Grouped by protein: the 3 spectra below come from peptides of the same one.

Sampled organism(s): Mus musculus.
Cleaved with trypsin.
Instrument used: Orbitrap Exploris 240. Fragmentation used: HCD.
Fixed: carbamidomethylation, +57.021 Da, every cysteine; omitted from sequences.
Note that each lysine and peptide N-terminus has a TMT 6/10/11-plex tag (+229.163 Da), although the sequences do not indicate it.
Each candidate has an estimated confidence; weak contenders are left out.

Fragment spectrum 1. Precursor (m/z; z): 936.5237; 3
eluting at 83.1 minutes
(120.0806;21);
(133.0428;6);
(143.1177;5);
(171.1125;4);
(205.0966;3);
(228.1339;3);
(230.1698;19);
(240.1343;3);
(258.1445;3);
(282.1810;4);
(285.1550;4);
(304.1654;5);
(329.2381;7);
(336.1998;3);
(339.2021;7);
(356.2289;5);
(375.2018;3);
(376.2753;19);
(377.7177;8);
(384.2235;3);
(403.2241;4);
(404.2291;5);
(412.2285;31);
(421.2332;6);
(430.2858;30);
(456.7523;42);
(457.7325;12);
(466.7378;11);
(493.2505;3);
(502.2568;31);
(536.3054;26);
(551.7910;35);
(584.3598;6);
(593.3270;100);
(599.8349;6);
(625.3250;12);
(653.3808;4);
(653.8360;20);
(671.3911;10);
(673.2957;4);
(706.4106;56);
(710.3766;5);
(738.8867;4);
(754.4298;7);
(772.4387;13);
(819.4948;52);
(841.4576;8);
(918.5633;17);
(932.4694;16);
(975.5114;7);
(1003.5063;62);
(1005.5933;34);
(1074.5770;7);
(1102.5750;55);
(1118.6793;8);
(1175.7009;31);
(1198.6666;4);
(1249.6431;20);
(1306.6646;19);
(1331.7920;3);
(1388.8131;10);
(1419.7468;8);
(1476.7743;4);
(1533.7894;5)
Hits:
* VTPGSTCAVFGLGGVGLSVIIGCK [0.99]
What each peak is: 376.2753 y1, 536.3054 y2, 593.3270 y3, 706.4106 y4, 819.4948 y5, 918.5633 y6, 1005.5933 y7, 1118.6793 y8, 1175.7009 y9, 1331.7920 y11, 1388.8131 y12, 329.2381 b1, 430.2858 b2, 584.3598 b4, 671.3911 b5, 772.4387 b6, 932.4694 b7, 1003.5063 b8, 1102.5750 b9, 1249.6431 b10, 1306.6646 b11, 1419.7468 b12, 1476.7743 b13, 1533.7894 b14, 653.3808 b5-H2O, 754.4298 b6-H2O, 975.5114 a8, 1074.5770 a9, 143.1177 int. AV-CO, 171.1125 int. AV, 205.0966 int. FG, 228.1339 int. GLG, 240.1343 int. GLS-H2O, 258.1445 int. GLS, 285.1550 int. GLGG, 304.1654 int. VFG, 375.2018 int. AVFG, 120.0806 imm. F, 133.0428 imm. C(cam), 230.1698 cleaved tag

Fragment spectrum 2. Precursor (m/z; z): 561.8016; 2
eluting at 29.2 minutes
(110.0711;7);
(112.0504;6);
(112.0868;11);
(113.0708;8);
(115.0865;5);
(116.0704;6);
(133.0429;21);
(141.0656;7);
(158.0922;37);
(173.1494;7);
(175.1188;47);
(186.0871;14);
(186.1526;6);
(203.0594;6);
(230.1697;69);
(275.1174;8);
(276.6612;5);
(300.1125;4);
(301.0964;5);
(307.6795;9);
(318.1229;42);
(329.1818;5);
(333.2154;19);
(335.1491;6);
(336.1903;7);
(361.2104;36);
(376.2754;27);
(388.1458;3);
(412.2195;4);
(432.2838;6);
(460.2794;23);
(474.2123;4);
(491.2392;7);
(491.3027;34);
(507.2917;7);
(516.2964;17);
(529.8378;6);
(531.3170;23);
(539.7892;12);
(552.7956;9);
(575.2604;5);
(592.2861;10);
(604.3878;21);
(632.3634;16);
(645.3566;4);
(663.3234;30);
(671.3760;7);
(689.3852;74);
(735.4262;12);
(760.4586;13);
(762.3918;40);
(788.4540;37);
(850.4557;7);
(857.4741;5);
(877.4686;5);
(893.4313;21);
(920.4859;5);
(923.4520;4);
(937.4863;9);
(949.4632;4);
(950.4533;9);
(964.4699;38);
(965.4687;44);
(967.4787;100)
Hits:
* MVATGVCR [0.99]
What each peak is: 175.1188 y1, 335.1491 y2, 491.2392 y4, 592.2861 y5, 663.3234 y6, 762.3918 y7, 361.2104 b1, 460.2794 b2, 531.3170 b3, 632.3634 b4, 689.3852 b5, 788.4540 b6, 158.0922 y1-NH3, 318.1229 y2-NH3, 474.2123 y4-NH3, 575.2604 y5-NH3, 671.3760 b5-H2O, 333.2154 a1, 432.2838 a2, 760.4586 a6, 552.7956 precursor-H2O^2+, 329.1818 int. VATG, 112.0868 imm. R-NH3, 133.0429 imm. C(cam), 230.1697 cleaved tag

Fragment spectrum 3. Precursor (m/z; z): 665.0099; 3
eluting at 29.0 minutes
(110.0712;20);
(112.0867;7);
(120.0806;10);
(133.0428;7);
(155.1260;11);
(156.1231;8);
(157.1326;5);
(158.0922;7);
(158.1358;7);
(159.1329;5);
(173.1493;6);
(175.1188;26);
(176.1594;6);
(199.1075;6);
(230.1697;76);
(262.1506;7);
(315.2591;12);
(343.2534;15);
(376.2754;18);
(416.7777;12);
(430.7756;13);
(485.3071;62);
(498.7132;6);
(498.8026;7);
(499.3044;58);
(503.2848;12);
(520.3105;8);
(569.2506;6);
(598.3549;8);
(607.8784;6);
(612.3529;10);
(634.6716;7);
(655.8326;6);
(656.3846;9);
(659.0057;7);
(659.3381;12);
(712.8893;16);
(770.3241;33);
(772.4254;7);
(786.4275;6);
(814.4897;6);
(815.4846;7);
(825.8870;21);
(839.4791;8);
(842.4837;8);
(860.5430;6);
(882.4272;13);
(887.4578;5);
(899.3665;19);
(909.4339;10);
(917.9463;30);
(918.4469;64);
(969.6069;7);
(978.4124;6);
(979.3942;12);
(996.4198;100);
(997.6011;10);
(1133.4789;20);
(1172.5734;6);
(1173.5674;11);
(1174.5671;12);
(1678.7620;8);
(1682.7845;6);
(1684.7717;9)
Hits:
* ICKHPESNFCSR [0.99]
What each peak is: 175.1188 y1, 262.1506 y2, 569.2506 y4, 770.3241 y6, 899.3665 y7, 996.4198 y8, 498.7132 y8^2+, 1133.4789 y9, 825.8870 y11^2+, 343.2534 b1, 503.2848 b2, 860.5430 b3, 430.7756 b3^2+, 997.6011 b4, 499.3044 b4^2+, 612.3529 b6^2+, 712.8893 b8^2+, 786.4275 b9^2+, 158.0922 y1-NH3, 978.4124 y8-H2O, 979.3942 y8-NH3, 315.2591 a1, 969.6069 a4, 659.0057 precursor-H2O^3+, 659.3381 precursor-NH3^3+, 110.0712 imm. H, 112.0867 imm. R-NH3, 120.0806 imm. F, 133.0428 imm. C(cam), 230.1697 cleaved tag

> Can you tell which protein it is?
Alcohol dehydrogenase 1 (Adh1, P00329).

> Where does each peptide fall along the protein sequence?
MVATGVCR (41-48), ICKHPESNFCSR (103-114), VTPGSTCAVFGLGGVGLSVIIGCK (190-213).

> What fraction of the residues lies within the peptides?
They cover 12% of the protein, 44 of its 375 residues.